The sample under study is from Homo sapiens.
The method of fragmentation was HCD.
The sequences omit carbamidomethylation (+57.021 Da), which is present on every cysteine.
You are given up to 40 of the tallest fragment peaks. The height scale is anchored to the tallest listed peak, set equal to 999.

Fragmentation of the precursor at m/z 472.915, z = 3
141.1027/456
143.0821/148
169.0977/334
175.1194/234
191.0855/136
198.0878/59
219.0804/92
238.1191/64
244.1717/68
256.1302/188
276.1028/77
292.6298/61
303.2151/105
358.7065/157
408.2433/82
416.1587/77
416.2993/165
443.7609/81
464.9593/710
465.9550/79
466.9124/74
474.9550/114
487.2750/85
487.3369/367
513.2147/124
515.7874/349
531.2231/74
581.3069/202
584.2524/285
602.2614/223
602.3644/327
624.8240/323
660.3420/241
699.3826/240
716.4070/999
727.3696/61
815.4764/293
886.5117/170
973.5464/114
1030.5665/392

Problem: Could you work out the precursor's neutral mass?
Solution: The m/z less the proton mass (1.00728), all multiplied by 3, is 1415.723 Da.

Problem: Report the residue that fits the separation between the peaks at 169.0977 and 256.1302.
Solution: The observed gap, 87.0325, agrees with the residue mass of serine (S), 87.0320.

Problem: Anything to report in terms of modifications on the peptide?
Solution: No.

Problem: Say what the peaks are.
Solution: 175.1194 y1+ +R, 303.2151 y2+ +K, 416.2993 y3+ +L, 487.3369 y4+ +A, 244.1717 y4++, 602.3644 y5+ +D, 716.4070 y6+ +N, 358.7065 y6++, 815.4764 y7+ +V, 408.2433 y7++, 886.5117 y8+ +A, 443.7609 y8++, 973.5464 y9+ +S, 487.2750 y9++, 1030.5665 y10+ +G, 515.7874 y10++, 581.3069 y11++ +M, 624.8240 y12++ +S, 660.3420 y13++ +A, 169.0977 b2+ +PA, 256.1302 b3+ +S, 531.2231 b6+ +MGS, 602.2614 b7+ +A, 699.3826 y6-NH3+, 238.1191 b3-H2O+, 513.2147 b6-H2O+, 584.2524 b7-H2O+, 141.1027 a2+, 466.9124 p-H2O+++, 191.0855 int. SM-CO, 219.0804 int. SM, 276.1028 int. SMG

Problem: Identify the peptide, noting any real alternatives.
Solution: PASMGSAVNDALKR
Confidence in the match: 99%

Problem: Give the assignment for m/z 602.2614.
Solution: The annotation at m/z 602.2614 is b7+, which stands for the first 7 residues (PASMGSA), charge 1+.

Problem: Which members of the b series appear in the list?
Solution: b2, b3, b6 and b7.

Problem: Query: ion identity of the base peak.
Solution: m/z: 716.4070 | Ion: y6+ | Description: the last 6 residues (NDALKR), charge 1+

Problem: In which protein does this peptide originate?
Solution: Homeobox protein Meis2 (MEIS2, O14770), residues 62 to 75.